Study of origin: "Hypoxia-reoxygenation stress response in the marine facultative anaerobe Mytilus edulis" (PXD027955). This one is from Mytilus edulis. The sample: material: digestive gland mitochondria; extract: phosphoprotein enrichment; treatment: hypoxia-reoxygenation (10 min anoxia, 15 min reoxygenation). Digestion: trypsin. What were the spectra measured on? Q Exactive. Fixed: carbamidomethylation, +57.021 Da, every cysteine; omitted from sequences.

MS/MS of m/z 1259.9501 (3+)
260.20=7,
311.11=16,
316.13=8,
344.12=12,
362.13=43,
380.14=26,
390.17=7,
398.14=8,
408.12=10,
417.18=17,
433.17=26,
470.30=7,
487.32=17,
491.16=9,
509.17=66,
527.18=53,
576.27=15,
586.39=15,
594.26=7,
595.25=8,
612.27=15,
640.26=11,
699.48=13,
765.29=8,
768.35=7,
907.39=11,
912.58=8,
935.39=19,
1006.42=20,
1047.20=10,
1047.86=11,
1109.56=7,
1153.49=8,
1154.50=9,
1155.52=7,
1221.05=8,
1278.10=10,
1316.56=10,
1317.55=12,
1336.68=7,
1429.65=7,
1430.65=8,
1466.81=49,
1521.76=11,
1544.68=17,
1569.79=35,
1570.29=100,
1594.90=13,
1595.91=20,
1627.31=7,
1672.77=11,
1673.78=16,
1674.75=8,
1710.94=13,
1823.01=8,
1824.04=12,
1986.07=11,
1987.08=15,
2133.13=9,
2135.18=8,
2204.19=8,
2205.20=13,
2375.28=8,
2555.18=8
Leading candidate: ESYM(ox)IPGYDCTAGLAFYLDKPAEQENVLVQVLK (highly likely)
Mods: oxidation on M4
Calculated mass: 3776.8318 Da
Error: -0.9 ppm
Share of listed intensity explained: 61%
Bond coverage: 14 of 32
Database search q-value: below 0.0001
Annotated peaks: 1570.29 -> y28(2+)+i | 509.17 -> b4-H2O | 527.18 -> b4 | 1466.81 -> y13 | 362.13 -> b3-H2O | 1569.79 -> y28(2+) | 433.17 -> int PGYD | 380.14 -> b3 | 1595.91 -> y14+i | 487.32 -> y4 | 586.39 -> y5 | 576.27 -> b5-CH4SO | 1987.08 -> y17+i | 612.27 -> a5 | 2205.20 -> y19+i | 699.48 -> y6 | 1594.90 -> y14 | 1986.07 -> y17 | 640.26 -> b5 | 2133.13 -> y18 | 398.14 -> int SYM(ox) | 912.58 -> y8 | 1823.01 -> y16 | 2204.19 -> y19 | 470.30 -> y4-NH3 | 260.20 -> y2